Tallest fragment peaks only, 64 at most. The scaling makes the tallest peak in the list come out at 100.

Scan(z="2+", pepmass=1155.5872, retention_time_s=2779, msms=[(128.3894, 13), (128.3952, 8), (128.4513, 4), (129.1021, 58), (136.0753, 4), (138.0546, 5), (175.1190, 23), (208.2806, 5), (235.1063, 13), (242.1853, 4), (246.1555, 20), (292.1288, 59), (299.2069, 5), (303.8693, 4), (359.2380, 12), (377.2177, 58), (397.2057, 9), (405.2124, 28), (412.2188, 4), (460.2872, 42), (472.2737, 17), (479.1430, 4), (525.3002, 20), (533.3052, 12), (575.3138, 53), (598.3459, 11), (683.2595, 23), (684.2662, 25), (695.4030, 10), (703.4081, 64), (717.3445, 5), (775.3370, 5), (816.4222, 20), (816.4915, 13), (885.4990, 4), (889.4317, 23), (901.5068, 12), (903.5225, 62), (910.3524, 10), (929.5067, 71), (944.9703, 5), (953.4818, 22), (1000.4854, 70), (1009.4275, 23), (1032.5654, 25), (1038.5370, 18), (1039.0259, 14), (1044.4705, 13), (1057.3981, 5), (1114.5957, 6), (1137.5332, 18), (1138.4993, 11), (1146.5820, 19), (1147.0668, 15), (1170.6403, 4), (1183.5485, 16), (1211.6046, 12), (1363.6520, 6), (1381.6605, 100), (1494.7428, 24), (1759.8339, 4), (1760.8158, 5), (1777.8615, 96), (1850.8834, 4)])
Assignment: YAGLKPGELPTC[Trioxidation]ESLKDTIAR [highly likely]
PTMs: trioxidation on C12; Formula: C99H164N26O35S; Monoisotopic mass: 2309.1573 Da; Precursor mass error: +1.1 ppm; Intensity explained: 69%; Protein: Phosphoglycerate mutase 2 (PGAM2, P15259); Species: Homo sapiens; Order taken from the database: Y1-A2, P6-E8, P10-C12
Peak assignments:
mz,ion
175.1190,y1
246.1555,y2
359.2380,y3
460.2872,y4
575.3138,y5
703.4081,y6
816.4915,y7
903.5225,y8
1032.5654,y9
1381.6605,y12
1494.7428,y13
1777.8615,y16
889.4317,y16^2+
953.4818,y17^2+
1038.5370,y19^2+
235.1063,b2
292.1288,b3
405.2124,b4
533.3052,b5
816.4222,b8
929.5067,b9
1850.8834,b17
1363.6520,y12-18
1759.8339,y16-18
944.9703,y17-17^2+
377.2177,a4
901.5068,a9
1146.5820,parent-18^2+
1147.0668,parent-17^2+
242.1853,internal-LK
299.2069,internal-GLK
397.2057,internal-PGEL
412.2188,internal-KPGE
479.1430,internal-PTC[Trioxidation]E
136.0753,Y immonium

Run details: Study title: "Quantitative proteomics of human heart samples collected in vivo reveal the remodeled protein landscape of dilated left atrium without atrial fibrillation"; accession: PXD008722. The sample derives from Homo sapiens. The sample: material: right atrium biopsy; clinical group: mitral valve regurgitation; fraction: 4. Proteins were subjected to digestion with trypsin. Mass spectrometer: Q Exactive. Fragmentation method: HCD.